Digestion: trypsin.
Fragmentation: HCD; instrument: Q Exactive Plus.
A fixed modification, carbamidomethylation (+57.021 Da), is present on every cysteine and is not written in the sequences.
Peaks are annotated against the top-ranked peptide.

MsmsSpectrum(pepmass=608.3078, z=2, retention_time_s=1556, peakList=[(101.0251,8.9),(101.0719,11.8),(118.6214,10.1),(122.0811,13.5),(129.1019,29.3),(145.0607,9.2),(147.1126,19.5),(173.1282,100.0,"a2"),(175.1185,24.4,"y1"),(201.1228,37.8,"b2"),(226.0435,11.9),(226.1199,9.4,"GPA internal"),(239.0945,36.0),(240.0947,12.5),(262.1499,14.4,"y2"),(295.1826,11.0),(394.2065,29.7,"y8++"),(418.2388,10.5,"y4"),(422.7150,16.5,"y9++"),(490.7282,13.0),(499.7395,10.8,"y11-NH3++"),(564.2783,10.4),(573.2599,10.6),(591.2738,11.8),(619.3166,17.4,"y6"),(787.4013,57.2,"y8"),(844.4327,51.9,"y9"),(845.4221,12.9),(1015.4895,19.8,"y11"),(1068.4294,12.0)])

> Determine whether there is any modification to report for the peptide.
None.

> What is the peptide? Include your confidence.
SLGNGPASNGVSR
Certainty: confident, 99%
Alternative assignments: none close